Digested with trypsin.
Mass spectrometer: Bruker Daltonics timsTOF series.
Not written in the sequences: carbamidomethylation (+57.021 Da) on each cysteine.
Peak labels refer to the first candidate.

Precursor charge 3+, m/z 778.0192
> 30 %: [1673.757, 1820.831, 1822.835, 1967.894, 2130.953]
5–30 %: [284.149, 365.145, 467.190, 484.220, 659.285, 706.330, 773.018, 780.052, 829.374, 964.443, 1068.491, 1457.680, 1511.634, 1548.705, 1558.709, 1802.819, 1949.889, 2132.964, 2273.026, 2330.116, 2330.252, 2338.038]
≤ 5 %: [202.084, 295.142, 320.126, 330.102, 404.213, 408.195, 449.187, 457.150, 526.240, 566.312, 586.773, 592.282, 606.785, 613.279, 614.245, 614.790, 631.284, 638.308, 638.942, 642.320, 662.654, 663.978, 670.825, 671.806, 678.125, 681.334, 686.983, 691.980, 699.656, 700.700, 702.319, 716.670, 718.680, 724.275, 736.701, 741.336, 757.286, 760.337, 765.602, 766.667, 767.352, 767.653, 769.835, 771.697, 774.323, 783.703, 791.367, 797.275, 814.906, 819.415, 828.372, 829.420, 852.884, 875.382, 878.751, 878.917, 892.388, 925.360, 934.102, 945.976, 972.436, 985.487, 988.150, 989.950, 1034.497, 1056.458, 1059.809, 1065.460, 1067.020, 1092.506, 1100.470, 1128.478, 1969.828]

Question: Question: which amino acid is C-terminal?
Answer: Arginine, symbol R.

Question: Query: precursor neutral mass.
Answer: Taking the proton mass 1.00728 off the m/z and then multiplying by 3 gives 2331.036 Da.

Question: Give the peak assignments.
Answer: 592.282 [y5+], 706.330 [y6+], 819.415 [y7+], 1034.497 [y9+], 614.790 [y11++], 1457.680 [y13+], 1558.709 [y14+], 1673.757 [y15+], 1820.831 [y16+], 1967.894 [y17+], 2130.953 [y18+], 202.084 [b2+], 365.145 [b3+], 659.285 [b5+], 774.323 [b6+], 828.372 [y15-H2O++], 1802.819 [y16-H2O+], 1949.889 [y17-H2O+], 757.286 [b6-NH3+], 631.284 [a5+], 295.142 [int(FF)]

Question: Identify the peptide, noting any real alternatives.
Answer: SNYFFDTTQGHSQINGCTVR
Estimated confidence: high

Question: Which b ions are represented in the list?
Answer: b2, b3, b5 and b6.